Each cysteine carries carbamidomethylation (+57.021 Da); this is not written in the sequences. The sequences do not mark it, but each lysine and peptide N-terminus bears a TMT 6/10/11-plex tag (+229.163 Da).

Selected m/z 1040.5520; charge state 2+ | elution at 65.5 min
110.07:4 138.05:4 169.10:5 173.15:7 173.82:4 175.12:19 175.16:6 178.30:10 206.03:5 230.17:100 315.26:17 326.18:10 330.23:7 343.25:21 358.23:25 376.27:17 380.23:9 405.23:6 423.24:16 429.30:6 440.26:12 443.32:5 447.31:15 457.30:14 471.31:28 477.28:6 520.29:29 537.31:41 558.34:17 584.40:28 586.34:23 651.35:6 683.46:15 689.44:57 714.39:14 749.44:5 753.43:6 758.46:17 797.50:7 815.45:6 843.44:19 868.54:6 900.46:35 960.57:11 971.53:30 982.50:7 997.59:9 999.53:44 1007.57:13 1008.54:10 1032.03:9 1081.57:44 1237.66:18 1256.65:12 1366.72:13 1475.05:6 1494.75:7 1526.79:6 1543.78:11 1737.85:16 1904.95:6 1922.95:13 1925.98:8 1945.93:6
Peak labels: 169.10 (internal PA), 175.12 (y1), 230.17 (intact tag), 315.26 (a1), 326.18 (y3-NH3), 343.25 (b1), 423.24 (y4-NH3), 429.30 (a2), 440.26 (y4), 457.30 (b2), 520.29 (y5-NH3), 537.31 (y5), 558.34 (a3), 586.34 (b3), 651.35 (y6), 714.39 (b4), 843.44 (b5), 900.46 (b6), 971.53 (a7), 982.50 (b7-NH3), 999.53 (b7), 1032.03 (precursor-NH3^2), 1081.57 (y10), 1237.66 (y12), 1366.72 (y13), 1494.75 (y14), 1543.78 (b12), 1737.85 (y16)
Proposed sequence: LNEQEGVPSVFNPPPAR (confidence 0.99)
Modifications: only the fixed ones
Theoretical neutral mass: 2079.0952 Da
Error: -2.8 ppm
Bond coverage: 11 of 16
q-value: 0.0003
Protein's organism: Mus musculus

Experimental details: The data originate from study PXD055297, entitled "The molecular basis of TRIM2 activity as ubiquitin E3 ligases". Species in the dataset: Homo sapiens and Mus musculus. Sample conditions: method: TMT isobaric labelling, high pH reversed-phase fractionation, nanoLC-MS/MS DDA; fraction: fraction 10. The digesting enzyme was trypsin. The fragments were produced by HCD.